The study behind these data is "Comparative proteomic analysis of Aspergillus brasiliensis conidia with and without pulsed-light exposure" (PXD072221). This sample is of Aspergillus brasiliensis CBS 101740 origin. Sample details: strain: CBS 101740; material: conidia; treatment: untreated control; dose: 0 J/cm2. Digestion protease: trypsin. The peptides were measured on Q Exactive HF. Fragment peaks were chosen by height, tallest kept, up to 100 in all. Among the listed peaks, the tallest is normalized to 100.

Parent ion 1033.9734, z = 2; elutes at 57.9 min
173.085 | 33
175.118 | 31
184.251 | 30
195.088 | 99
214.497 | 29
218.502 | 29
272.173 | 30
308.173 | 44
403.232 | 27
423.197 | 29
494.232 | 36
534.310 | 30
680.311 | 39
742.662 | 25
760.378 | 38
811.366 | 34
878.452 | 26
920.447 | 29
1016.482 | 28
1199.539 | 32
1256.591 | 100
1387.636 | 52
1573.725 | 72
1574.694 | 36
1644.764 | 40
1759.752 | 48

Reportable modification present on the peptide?
No modifications to list.

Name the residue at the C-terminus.
The residue is arginine (R).

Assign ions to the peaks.
y1: 175.118
y2: 272.173
y4: 534.310
y11: 1256.591
y12: 1387.636
y13: 1573.725
y14: 1644.764
y15: 1759.752
b2: 195.088
b3: 308.173
b4: 423.197
b5: 494.232
b6: 680.311
b7: 811.366

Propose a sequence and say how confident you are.
GHLDAWMGSTAYQDVYPR
Estimated probability: 99%

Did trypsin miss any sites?
It has none.

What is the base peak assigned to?
m/z: 1256.591 | Ion: y11 | Description: the last 11 residues (GSTAYQDVYPR), charge 1+

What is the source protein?
Cholesterol oxidase (ASPBRDRAFT_204420, A0A1L9URA2), residues 1263 to 1280.

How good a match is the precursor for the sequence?
We calculate m/z 1033.9731, so the error is +0.3 ppm.